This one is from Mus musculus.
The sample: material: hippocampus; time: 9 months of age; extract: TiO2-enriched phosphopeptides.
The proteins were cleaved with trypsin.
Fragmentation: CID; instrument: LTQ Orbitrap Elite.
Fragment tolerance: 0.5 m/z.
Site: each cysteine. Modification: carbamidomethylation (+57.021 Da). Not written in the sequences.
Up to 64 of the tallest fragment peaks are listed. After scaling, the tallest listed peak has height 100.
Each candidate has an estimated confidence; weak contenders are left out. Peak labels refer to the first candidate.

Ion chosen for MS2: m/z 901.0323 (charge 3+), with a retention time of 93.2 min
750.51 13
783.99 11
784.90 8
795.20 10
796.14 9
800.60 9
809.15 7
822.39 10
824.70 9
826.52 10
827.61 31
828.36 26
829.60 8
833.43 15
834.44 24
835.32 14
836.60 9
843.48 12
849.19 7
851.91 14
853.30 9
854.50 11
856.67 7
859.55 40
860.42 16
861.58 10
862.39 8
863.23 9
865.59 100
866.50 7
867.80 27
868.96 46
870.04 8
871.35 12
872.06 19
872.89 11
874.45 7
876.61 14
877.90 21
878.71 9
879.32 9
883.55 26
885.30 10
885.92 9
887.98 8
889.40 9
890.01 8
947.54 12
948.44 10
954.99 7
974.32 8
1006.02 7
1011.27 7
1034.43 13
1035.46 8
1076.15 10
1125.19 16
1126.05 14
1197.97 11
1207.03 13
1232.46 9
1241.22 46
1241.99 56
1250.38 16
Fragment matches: 947.54 y9, 1034.43 y10, 783.99 b13^2+, 834.44 b14^2+, 1125.19 b20^2+, 1076.15 b20-98^2+, 1241.22 b22-18^2+, 1035.46 y10 13C
Putative peptide: DKEETEGNES[Phospho]S[Phospho]EATSPVNAIYSLA
Est. probability: 0.20
Close rivals: DKEET[Phospho]EGNES[Phospho]SEATSPVNAIYSLA (prob. 0.20); DKEET[Phospho]EGNESS[Phospho]EATSPVNAIYSLA (prob. 0.15); DKEETEGNES[Phospho]SEATS[Phospho]PVNAIYSLA (prob. 0.05)